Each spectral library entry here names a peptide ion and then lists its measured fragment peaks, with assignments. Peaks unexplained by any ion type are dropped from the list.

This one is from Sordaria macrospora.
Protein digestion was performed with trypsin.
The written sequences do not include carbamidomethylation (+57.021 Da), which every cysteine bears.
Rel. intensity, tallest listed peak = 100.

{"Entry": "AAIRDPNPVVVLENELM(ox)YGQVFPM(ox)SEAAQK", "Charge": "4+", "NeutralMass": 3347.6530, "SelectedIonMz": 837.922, "peak_list": [[243.134, 2, "int. LE"], [244.092, 2, "int. EN"], [275.171, 2, "y2"], [346.209, 2, "y3"], [349.149, 4, "int. YGQ"], [357.176, 3, "int. LEN"], [412.263, 1, "b4"], [417.245, 2, "y4"], [527.292, 4, "b5"], [633.318, 6, "y6"], [738.390, 68, "b7"], [780.353, 2, "y7"], [809.431, 2, "b15(2+)"], [813.408, 24, "y8-64"], [835.441, 20, "b8"], [877.407, 100, "y8"], [934.514, 35, "b9"], [960.472, 14, "y9-64"], [1005.585, 2, "a10"], [1024.477, 43, "y9"], [1033.576, 45, "b10"], [1123.545, 8, "y10"], [1132.658, 21, "b11"], [1308.615, 3, "y12"], [1374.763, 2, "b13"]]}
Confidence: 0.99